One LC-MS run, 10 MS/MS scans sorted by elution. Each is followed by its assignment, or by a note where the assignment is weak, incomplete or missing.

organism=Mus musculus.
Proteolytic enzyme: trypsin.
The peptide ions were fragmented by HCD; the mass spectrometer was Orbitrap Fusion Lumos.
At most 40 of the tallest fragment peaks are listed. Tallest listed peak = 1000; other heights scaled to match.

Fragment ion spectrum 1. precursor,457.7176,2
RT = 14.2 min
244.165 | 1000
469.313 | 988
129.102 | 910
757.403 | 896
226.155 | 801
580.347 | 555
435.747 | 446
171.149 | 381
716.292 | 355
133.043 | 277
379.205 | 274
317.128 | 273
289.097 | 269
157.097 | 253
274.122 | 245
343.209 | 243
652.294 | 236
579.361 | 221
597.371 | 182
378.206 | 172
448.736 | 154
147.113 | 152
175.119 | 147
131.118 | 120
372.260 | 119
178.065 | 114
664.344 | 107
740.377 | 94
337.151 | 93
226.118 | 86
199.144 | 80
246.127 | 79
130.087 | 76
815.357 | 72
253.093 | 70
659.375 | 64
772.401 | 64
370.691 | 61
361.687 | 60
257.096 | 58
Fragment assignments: 147.113 y1 +K; 716.292 y6; 815.357 y7 +V; 199.144 b2 +VV; 129.102 y1-H2O; 130.087 y1-NH3; 652.294 y6-CH4SO; 171.149 a2
Interpretation: VVGYDM[Oxidation]SK, probability 90%

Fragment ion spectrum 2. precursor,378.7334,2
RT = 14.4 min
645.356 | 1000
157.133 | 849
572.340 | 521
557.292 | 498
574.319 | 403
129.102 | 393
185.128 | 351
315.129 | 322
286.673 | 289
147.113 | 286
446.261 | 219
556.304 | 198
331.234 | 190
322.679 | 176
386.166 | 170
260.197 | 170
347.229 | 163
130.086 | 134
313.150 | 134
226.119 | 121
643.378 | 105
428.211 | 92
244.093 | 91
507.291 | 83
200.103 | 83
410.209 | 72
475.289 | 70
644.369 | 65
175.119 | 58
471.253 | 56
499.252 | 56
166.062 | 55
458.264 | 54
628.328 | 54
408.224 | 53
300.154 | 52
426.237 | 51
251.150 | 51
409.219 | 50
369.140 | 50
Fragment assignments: 147.113 y1 +K; 260.197 y2 +L; 347.229 y3 +S; 475.289 y4 +Q; 572.340 y5 +P; 286.673 y5^2; 643.378 y6 +A; 185.128 b2 +IA; 129.102 y1-H2O; 130.086 y1-NH3; 458.264 y4-NH3; 157.133 a2; 313.150 PQS internal; 426.237 PQSL internal
Interpretation: IAPQSLK, probability 99%

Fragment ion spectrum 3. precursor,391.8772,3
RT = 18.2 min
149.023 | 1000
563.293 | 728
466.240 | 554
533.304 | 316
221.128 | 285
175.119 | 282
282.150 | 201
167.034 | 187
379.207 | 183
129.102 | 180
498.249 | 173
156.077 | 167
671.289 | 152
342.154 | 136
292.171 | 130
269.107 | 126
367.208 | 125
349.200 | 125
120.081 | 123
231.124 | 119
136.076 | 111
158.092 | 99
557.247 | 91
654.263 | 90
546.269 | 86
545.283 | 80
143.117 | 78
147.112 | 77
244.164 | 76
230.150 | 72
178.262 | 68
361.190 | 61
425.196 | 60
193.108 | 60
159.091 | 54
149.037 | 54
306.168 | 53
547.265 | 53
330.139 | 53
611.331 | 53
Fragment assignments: 175.119 y1 +R; 379.207 y3 +GF; 466.240 y4 +S; 563.293 y5 +P; 282.150 y5^2; 230.150 b2 +TK; 367.208 b3 +H; 498.249 b4 +M; 611.331 b5 +L; 306.168 b5^2; 158.092 y1-NH3; 545.283 y5-H2O; 546.269 y5-NH3; 349.200 b3-H2O; 269.107 HM internal; 120.081 F immonium
Interpretation: TKHMLPSGFR, probability 99%

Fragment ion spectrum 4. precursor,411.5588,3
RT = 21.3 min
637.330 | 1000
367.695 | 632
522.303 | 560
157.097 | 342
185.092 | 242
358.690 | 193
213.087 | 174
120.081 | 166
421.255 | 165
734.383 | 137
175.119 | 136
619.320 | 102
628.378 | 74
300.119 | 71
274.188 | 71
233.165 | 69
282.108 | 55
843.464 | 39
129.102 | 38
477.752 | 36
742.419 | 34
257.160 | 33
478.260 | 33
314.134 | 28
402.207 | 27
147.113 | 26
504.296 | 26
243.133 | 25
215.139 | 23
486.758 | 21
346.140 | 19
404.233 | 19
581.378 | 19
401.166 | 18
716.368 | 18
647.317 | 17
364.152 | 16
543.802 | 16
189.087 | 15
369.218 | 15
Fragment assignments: 147.113 y1 +K; 628.378 y5; 742.419 y6 +N; 843.464 y7 +T; 486.758 y8^2 +E; 129.102 y1-H2O; 257.160 y4-H2O^2; 477.752 y8-H2O^2; 233.165 a2; 120.081 F immonium
Interpretation: FLETNPRVEK, probability 90%
Likely also present: SPDTFVR, charge 2, m/z 411.21; its peaks: 175.119 y1; 185.092 b2; 274.188 y2; 300.119 b3; 401.166 b4; 421.255 y3; 522.303 y4; 637.330 y5; 734.383 y6

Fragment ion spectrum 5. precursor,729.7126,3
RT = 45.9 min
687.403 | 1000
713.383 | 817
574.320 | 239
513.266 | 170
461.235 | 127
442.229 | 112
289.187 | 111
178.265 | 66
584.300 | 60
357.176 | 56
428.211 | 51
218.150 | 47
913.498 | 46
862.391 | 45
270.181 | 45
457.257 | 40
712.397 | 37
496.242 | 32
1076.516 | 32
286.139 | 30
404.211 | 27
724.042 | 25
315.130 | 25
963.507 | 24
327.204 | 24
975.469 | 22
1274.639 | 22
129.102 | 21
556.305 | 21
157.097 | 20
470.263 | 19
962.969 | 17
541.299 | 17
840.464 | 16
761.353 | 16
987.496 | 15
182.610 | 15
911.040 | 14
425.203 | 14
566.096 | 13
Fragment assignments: 761.353 y6; 862.391 y7 +T; 975.469 y8 +L; 1076.516 y9 +T; 1274.639 y11 +PT; 913.498 b8; 457.257 b8^2; 556.305 b10^2 +PT; 724.042 precursor-NH3^3
Interpretation: RLGIEKTDPTTLTDDEINR, probability 90%

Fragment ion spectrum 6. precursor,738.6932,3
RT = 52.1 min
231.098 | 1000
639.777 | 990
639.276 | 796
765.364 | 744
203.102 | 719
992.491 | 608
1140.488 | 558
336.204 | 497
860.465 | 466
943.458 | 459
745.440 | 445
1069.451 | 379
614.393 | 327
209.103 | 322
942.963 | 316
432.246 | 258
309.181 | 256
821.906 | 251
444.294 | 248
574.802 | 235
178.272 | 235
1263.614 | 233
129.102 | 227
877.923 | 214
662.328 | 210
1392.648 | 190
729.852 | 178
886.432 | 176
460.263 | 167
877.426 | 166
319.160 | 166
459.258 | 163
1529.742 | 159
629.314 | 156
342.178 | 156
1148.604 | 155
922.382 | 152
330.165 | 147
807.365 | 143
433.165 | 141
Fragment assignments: 444.294 y4; 614.393 y6 +GL; 745.440 y7 +M; 860.465 y8 +D; 1148.604 y10 +C[Carbamidomethyl]K; 574.802 y10^2; 1263.614 y11 +D; 1392.648 y12 +E; 1529.742 y13 +H; 765.364 y13^2; 821.906 y14^2 +I; 942.963 y16^2 +NQ; 992.491 y17^2 +V; 231.098 b2 +TE; 330.165 b3 +V; 877.426 y15-NH3^2; 203.102 a2; 342.178 VNQ internal; 877.923 y15-NH3^2+i; 943.458 y16^2+i
Interpretation: TEVNQIHEDC[Carbamidomethyl]KDMGLLVGR, probability 99%
Likely also present: VVHAFDMEDLGDK, charge 2, m/z 738.34; its peaks: 319.160 y3; 336.204 b3; 432.246 y4; 922.382 y8; 1069.451 y9; 1140.488 y10

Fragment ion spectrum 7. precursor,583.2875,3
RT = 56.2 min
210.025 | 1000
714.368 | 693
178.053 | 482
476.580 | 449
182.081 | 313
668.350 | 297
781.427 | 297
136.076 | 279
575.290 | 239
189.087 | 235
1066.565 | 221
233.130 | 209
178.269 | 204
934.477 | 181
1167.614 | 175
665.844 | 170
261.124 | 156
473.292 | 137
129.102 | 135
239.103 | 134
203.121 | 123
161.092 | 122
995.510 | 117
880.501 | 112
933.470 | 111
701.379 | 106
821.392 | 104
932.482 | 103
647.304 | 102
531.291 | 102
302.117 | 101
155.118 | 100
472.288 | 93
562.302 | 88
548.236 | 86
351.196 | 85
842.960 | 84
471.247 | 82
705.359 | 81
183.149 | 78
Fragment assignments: no ion series assigned
Interpretation: unassigned

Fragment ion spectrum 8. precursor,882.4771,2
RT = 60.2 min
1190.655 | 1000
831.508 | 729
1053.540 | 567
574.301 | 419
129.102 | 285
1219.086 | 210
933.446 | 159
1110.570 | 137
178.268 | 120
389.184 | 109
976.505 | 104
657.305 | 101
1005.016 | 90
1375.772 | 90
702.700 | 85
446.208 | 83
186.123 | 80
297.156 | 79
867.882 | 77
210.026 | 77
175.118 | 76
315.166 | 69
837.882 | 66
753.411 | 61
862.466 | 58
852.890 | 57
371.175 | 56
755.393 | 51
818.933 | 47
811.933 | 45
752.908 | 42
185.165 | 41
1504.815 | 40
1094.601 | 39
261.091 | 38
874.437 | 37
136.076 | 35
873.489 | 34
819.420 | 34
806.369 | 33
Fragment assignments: 175.118 y1 +R; 831.508 y7; 1190.655 y10 +PFD; 1375.772 y12 +GK; 1504.815 y13 +E; 752.908 y13^2; 389.184 b3 +KME; 446.208 b4 +G; 574.301 b5 +K; 933.446 b8 +PFD; 371.175 b3-H2O; 186.123 GK internal; 261.091 ME internal; 297.156 EGK-H2O internal; 315.166 EGK internal; 753.411 y13^2+i
Interpretation: KMEGKPFDPVFILSR, probability 90%

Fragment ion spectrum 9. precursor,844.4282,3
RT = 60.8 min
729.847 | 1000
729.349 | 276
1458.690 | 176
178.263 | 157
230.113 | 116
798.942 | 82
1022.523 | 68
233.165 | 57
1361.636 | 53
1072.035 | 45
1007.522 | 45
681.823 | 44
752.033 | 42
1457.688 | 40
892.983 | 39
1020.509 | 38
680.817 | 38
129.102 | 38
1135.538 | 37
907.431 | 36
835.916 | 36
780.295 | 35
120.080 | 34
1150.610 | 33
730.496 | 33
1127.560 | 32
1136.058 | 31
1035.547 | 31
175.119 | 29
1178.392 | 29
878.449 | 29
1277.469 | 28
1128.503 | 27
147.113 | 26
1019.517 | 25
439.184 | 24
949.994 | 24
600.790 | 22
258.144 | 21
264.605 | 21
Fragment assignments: 175.119 y1 +R; 1022.523 y10; 1150.610 y11 +K; 798.942 y15^2; 892.983 y17^2 +GM; 949.994 y18^2 +N; 1007.522 y19^2 +D; 1072.035 y20^2 +E; 1136.058 y21^2 +Q; 1127.560 y21-NH3^2; 233.165 a2; 120.080 F immonium
Interpretation: LFQEDNGMPVHLKGGASDALLYR, probability 90%

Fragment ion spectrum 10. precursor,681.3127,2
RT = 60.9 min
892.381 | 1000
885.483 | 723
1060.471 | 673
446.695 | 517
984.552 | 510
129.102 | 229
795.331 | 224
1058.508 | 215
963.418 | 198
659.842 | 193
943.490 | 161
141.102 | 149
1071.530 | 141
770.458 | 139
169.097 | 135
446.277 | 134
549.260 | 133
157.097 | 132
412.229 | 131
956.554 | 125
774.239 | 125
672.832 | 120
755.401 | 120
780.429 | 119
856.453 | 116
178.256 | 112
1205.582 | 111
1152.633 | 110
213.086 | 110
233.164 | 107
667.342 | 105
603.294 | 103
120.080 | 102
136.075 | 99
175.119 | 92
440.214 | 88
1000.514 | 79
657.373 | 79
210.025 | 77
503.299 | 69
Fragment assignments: no ion series assigned
Interpretation: none found
A peptide near this m/z would explain some peaks: KGFIGPGIDVPAPDMSTGER, charge 3, m/z 682.01; its peaks: 175.119 y1; 446.277 b4; 503.299 b5; 549.260 y5; 657.373 b7; 770.458 b8; 795.331 y7; 885.483 b9; 892.381 y8; 963.418 y9; 984.552 b10; 1060.471 y10